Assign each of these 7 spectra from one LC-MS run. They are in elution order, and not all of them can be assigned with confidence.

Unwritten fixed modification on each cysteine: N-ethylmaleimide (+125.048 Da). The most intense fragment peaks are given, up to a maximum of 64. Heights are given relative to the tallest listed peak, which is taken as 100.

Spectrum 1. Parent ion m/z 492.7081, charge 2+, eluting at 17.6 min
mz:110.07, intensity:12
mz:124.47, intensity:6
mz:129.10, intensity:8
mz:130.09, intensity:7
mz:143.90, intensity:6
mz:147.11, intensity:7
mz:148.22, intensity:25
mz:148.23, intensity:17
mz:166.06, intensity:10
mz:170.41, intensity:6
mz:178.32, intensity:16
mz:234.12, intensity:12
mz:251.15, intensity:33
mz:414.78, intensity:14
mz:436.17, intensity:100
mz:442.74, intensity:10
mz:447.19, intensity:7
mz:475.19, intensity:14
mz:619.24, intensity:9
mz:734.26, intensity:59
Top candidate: unassigned
Neutral mass: 983.402 Da

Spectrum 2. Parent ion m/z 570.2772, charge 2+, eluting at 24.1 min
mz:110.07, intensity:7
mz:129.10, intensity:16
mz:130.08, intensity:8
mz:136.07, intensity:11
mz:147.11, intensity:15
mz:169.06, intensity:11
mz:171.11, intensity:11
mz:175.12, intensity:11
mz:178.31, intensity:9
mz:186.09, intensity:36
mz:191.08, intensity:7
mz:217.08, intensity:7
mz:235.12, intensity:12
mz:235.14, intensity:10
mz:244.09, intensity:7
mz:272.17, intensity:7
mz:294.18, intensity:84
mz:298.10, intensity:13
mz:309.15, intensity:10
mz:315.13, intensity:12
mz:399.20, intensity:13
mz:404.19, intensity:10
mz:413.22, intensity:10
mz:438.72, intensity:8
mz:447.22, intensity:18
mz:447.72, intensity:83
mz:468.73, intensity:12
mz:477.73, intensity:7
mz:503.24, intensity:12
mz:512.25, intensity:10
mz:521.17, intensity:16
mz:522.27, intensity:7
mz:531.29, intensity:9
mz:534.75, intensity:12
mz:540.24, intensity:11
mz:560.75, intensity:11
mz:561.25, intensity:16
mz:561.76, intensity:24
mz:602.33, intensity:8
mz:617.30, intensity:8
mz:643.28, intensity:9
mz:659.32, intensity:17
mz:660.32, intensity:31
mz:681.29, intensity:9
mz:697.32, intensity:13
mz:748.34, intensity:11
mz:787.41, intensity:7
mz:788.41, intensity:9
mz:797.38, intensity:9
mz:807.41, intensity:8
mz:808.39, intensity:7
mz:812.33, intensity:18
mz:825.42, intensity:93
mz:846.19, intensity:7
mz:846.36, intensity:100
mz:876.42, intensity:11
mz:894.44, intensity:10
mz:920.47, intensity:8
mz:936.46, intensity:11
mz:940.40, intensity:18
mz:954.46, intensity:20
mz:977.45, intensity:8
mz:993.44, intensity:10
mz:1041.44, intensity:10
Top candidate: ANEPYRDFK - 75%
Neutral mass: 1138.540 Da
Matched peaks:
ion	m/z
b7	846.36
y6	825.42
y2	294.18
b2	186.09
parent-NH3 2+	561.76
y7	954.46
y1-H2O	129.10
y1	147.11
b3-NH3	298.10
y7-H2O 2+	468.73
y8 2+	534.75
b3	315.13
Imm-Y	136.07
y7-H2O	936.46
b2-NH3	169.06
b8	993.44
y6 2+	413.22
y1-NH3	130.08
y6-H2O	807.41
y6-NH3	808.39
NE internal	244.09
y7 2+	477.73

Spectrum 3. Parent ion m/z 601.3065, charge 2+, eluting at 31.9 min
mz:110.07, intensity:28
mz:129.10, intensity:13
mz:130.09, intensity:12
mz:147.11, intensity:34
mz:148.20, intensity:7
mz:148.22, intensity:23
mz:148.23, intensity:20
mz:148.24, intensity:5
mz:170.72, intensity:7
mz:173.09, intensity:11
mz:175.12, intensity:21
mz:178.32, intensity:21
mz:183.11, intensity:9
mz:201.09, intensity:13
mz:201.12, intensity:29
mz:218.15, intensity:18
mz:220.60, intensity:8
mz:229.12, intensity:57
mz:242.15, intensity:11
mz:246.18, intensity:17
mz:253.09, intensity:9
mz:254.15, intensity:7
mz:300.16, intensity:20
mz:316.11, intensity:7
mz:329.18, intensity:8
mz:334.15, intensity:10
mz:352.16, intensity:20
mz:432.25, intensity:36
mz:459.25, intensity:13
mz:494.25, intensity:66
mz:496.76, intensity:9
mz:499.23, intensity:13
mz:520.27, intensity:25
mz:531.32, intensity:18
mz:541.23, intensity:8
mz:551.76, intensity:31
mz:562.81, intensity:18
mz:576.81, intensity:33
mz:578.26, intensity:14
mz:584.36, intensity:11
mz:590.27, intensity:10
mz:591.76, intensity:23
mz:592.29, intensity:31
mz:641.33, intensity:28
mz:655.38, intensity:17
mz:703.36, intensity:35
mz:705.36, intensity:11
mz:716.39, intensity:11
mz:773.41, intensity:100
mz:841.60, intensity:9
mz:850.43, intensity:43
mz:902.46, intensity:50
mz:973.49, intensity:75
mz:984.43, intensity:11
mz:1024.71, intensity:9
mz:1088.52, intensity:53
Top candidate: LDAEGNAVGEVK - 99%
Neutral mass: 1200.598 Da; Residues the ladder does not order: N6-A7, G9-E10
Matched peaks:
ion	m/z
y8	773.41
y10	973.49
b2	229.12
y11	1088.52
y9	902.46
y4	432.25
y1	147.11
a2	201.12
b3	300.16
y5	531.32
y2	246.18
y1-H2O	129.10
AE internal	201.09
y1-NH3	130.09
y7	716.39
AE-CO internal	173.09
DAE internal	316.11
Another precursor seems to contribute: VDHFLENEAK (2+, m/z 601.30): y2 218.15, b3 352.16, b4 499.23, y5 590.27, y6 703.36, y7 850.43

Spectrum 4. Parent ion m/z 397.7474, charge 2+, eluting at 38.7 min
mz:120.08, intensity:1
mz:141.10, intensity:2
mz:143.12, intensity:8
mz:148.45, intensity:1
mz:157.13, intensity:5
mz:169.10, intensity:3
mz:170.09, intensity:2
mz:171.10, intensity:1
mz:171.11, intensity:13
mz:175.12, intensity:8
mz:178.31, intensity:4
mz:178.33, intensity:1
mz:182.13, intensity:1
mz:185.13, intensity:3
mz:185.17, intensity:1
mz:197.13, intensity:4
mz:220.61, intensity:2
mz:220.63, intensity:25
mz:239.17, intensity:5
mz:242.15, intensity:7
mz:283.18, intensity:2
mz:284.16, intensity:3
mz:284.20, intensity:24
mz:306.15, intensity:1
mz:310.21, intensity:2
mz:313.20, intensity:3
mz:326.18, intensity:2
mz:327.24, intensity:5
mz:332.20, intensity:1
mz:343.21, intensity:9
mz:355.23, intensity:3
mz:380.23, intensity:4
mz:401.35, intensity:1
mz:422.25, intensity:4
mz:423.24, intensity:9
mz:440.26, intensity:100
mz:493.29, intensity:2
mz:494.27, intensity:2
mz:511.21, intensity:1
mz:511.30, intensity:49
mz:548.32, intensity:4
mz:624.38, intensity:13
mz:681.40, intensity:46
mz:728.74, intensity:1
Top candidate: LGLAPPAR - 95%
Neutral mass: 793.480 Da; Residues the ladder does not order: P6-A7
Matched peaks:
ion	m/z
y4	440.26
y5	511.30
y7	681.40
y4 2+	220.63
b3	284.20
b2	171.11
y6	624.38
y4-NH3	423.24
y3	343.21
y1	175.12
a2	143.12
GLA internal	242.15
LA-CO internal	157.13
a4	327.24
y4-H2O	422.25
LA internal	185.13
b4	355.23
AP internal	169.10
y3-NH3	326.18
AP-CO internal	141.10
y5-NH3	494.27

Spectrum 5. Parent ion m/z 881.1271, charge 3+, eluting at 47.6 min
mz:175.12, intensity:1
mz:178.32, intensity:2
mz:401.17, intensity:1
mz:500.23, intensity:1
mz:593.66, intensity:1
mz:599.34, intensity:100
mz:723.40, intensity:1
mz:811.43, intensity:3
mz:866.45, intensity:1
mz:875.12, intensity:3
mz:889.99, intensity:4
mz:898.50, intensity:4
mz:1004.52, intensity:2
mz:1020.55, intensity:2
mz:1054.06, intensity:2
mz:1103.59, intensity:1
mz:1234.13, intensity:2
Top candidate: (ac)-SSTTVVNDPPRPATRPVYTGGSLAR - 60%
Neutral mass: 2640.359 Da
Matched peaks:
ion	m/z
y17-NH3 2+	889.99
y17 2+	898.50
parent-H2O 3+	875.12
b15 2+	811.43
y20-NH3 2+	1054.06
y10	1020.55
b24 2+	1234.13
y19-NH3 2+	1004.52
b5-H2O	500.23
b4-H2O	401.17
y21-NH3 2+	1103.59
y1	175.12
y14 2+	723.40

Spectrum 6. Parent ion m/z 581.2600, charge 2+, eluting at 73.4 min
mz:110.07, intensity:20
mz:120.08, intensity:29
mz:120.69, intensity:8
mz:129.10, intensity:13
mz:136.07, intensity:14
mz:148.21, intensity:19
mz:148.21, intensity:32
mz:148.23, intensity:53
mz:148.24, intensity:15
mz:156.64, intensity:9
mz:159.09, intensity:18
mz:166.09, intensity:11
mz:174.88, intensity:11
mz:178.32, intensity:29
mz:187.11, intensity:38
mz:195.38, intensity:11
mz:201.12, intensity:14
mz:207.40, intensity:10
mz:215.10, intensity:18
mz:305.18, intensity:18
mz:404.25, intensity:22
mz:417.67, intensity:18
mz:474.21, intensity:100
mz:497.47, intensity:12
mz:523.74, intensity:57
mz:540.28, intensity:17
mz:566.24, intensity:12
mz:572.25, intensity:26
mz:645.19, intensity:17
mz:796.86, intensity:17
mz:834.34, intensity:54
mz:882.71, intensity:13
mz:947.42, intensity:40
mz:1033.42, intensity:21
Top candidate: no confident match
Neutral mass: 1160.505 Da

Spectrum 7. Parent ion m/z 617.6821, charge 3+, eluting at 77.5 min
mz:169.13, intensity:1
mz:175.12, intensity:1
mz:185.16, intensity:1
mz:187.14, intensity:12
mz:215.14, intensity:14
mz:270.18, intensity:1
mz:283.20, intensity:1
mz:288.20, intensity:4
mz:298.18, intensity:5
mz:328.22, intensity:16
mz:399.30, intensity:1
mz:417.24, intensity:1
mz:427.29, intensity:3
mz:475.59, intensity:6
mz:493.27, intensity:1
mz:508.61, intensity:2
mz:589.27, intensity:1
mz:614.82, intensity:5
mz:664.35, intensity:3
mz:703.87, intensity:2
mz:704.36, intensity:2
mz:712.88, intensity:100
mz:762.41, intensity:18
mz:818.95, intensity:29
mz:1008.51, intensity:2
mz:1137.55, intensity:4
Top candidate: LLTDLASYDTVSKRIR - 30%; or LTLDLASYDTVSKRIR - 10%
Neutral mass: 1850.024 Da
Matched peaks (first sequence):
ion	m/z
y13 2+	762.41
b3	328.22
y2	288.20
b13 2+	704.36
y13 3+	508.61
y1	175.12

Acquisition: The study covers Yarrowia lipolytica and Rhodotorula toruloides. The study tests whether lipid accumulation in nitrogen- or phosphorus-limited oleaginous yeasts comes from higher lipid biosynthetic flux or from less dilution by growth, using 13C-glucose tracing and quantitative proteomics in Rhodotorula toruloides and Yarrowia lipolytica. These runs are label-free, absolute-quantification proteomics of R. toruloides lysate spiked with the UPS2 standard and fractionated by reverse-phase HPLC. Sample details: strain: IFO0880; material: cells; method: label-free data-dependent acquisition, Orbitrap Fusion Lumos. Proteolysis was carried out with trypsin. Which fragmentation method? HCD.